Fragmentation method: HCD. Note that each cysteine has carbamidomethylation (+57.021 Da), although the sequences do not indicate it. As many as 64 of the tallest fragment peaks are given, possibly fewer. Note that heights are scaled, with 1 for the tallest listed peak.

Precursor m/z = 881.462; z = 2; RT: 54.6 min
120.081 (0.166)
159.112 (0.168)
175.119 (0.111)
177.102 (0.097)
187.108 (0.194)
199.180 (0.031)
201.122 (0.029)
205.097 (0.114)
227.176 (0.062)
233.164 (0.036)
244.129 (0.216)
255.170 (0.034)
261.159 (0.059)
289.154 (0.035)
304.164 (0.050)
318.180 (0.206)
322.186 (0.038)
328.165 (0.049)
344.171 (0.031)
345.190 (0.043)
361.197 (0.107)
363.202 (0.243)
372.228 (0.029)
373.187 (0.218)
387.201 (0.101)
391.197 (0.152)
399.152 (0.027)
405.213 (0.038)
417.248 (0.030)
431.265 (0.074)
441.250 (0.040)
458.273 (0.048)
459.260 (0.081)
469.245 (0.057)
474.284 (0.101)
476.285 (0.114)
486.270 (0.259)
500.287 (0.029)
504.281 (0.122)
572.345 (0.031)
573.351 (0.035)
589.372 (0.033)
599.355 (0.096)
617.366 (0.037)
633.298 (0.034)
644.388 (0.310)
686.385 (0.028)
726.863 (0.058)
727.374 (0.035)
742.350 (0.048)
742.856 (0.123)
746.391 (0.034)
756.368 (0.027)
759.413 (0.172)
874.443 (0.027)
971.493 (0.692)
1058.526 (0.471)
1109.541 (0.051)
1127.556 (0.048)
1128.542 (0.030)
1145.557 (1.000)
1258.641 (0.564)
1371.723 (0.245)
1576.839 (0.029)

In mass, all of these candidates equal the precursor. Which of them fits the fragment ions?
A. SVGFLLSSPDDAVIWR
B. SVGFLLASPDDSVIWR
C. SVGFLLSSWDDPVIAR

A: SVGFLLSSPDDAVIWR. Ion matches (b and y): 17 for A, 12 for B and 11 for C.

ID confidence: near certain, 99%
Peak identities: y10 (1145.557), y8 (971.493), y11 (1258.641), y9 (1058.526), y5 (644.388), b5-H2O (486.270), y12 (1371.723), a4 (363.202), b4-H2O (373.187), b3 (244.129), int. GFL (318.180), b2 (187.108), y6 (759.413), a2 (159.112), imm(F) (120.081), b4 (391.197), b5 (504.281), a5 (476.285), int. GF (205.097), y1 (175.119), y2 (361.197), y3 (474.284), int. GF-CO (177.102), b6-H2O (599.355), int. GFLL (431.265), int. LL (227.176), int. FL (261.159), int. VGF (304.164), y10-H2O (1127.556), b6 (617.366), int. FL-CO (233.164), y4 (573.351), a6 (589.372), int. LL-CO (199.180), y2-NH3 (344.171), int. VGFL (417.248), int. LS (201.122), b7-H2O (686.385), y7 (874.443), int. PDDA (399.152)